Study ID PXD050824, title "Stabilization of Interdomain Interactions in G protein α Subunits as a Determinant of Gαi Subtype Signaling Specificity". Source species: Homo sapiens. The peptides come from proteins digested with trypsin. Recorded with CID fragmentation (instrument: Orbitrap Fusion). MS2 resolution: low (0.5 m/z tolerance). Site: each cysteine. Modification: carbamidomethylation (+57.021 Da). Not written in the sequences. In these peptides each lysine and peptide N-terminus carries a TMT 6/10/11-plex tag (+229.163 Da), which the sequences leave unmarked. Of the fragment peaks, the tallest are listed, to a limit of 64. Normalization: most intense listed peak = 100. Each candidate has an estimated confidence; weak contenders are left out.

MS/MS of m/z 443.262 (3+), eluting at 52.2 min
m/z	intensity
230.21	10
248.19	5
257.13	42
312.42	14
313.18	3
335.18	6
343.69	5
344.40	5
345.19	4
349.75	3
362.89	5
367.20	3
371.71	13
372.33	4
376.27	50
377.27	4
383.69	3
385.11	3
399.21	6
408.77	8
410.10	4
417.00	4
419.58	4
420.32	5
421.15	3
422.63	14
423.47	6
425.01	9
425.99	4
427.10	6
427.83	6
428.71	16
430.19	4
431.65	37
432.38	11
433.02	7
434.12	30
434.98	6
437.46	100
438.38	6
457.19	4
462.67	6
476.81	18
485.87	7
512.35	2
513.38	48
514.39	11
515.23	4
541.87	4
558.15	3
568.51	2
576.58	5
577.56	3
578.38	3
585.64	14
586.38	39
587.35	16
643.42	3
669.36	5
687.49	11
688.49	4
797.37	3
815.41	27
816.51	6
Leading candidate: NLETQHK, 0.98
Mods: only the fixed ones
Molecular formula: C52[13C]8H100N14[15N]2O17
Monoisotopic mass: 1326.7661 Da
Explained intensity: 54%
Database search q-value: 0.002
Protein match: CCAAT/enhancer-binding protein beta (CEBPB, P17676)
Organism: Homo sapiens
Neutral mass: 1326.764 Da
Order taken from the database: N1-E3
Ion assignments: y2 2+ at 257.13, y4 2+ at 371.71, y1 at 376.27, y1 iso1 at 377.27, prec-H2O 3+ at 437.46, b6 2+ at 476.81, y2 at 513.38, y2 iso1 at 514.39, b3 at 586.38, b3 iso1 at 587.35, b4 at 687.49, b4 iso1 at 688.49, b5 at 815.41, b5 iso1 at 816.51